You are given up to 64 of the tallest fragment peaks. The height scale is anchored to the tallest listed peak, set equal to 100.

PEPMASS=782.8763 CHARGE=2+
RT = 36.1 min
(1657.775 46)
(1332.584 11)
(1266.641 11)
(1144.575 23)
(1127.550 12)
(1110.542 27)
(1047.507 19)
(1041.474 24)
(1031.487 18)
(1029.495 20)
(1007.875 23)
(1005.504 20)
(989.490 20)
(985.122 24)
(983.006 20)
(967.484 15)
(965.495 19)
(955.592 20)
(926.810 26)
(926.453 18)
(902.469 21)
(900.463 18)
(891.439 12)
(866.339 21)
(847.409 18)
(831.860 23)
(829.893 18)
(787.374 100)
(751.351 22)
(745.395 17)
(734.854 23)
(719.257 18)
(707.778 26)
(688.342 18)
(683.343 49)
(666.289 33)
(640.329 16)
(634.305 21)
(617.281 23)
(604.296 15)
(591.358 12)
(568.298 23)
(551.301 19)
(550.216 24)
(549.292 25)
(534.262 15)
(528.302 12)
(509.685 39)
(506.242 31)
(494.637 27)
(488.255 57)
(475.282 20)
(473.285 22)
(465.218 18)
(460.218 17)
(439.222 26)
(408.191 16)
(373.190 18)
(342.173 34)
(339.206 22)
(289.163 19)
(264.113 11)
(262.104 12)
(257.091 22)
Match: AEIGYMLSPDFHGK
Chance of being right: 0.90
Monoisotopic mass: 1563.7392 Da
Bonds covered: 4 of 13
Protein match: Ribosomal-protein-alanine N-acetyltransferase (SAMN05444388_104140, A0A1M5MDK7)
Organism: Flavobacterium johnsoniae
Peak assignments:
(1657.775 46) ?
(1332.584 11) ?
(1266.641 11) ?
(1144.575 23) ?
(1127.550 12) ?
(1110.542 27) ?
(1047.507 19) ?
(1041.474 24) ?
(1031.487 18) y(9)
(1029.495 20) ?
(1007.875 23) ?
(1005.504 20) ?
(989.490 20) ?
(985.122 24) ?
(983.006 20) ?
(967.484 15) ?
(965.495 19) ?
(955.592 20) ?
(926.810 26) ?
(926.453 18) ?
(902.469 21) ?
(900.463 18) y(8)
(891.439 12) ?
(866.339 21) ?
(847.409 18) b(8)-H2O
(831.860 23) ?
(829.893 18) ?
(787.374 100) y(7)
(751.351 22) ?
(745.395 17) ?
(734.854 23) ?
(719.257 18) ?
(707.778 26) ?
(688.342 18) ?
(683.343 49) ?
(666.289 33) ?
(640.329 16) ?
(634.305 21) ?
(617.281 23) y(11)-H2O^2
(604.296 15) ?
(591.358 12) ?
(568.298 23) ?
(551.301 19) ?
(550.216 24) ?
(549.292 25) ?
(534.262 15) b(5)
(528.302 12) ?
(509.685 39) ?
(506.242 31) ?
(494.637 27) ?
(488.255 57) y(4)
(475.282 20) ?
(473.285 22) ?
(465.218 18) ?
(460.218 17) ?
(439.222 26) ?
(408.191 16) ?
(373.190 18) ?
(342.173 34) ?
(339.206 22) ?
(289.163 19) ?
(264.113 11) ?
(262.104 12) ?
(257.091 22) ?

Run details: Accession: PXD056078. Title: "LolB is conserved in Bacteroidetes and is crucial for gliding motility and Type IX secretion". Sample: Flavobacterium johnsoniae. Proteolysis: trypsin. Which instrument? timsTOF Pro.